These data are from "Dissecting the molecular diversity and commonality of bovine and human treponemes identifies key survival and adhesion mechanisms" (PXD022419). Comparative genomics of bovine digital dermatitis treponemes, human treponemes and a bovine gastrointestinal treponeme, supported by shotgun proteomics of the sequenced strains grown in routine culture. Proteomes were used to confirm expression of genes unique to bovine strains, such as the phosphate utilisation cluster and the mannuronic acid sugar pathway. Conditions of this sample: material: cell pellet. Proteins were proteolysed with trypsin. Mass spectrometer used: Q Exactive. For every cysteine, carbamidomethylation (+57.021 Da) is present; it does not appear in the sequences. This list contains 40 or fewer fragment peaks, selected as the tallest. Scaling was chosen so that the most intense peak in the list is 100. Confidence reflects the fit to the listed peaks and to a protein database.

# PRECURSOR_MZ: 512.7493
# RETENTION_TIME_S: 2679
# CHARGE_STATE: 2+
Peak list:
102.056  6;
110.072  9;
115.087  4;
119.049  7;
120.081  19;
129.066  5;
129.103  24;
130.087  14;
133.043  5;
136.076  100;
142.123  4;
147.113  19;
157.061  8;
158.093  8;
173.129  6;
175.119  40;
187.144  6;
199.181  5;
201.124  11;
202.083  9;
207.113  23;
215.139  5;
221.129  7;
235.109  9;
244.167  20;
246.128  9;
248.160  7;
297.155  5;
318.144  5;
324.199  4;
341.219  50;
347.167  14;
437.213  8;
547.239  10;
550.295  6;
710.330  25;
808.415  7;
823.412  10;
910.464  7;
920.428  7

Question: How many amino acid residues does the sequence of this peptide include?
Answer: The peptide has 8 residues.

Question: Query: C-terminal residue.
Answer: R, that is, arginine.

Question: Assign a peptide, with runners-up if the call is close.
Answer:
- NSICLFDR (firm, 99%)

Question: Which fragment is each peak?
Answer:
m/z 120.08: imm F
m/z 133.04: imm C(cam)
m/z 158.09: y1-NH3
m/z 175.12: y1
m/z 202.08: b2
m/z 297.16: b3-H2O
m/z 437.21: y3
m/z 550.30: y4
m/z 710.33: y5
m/z 823.41: y6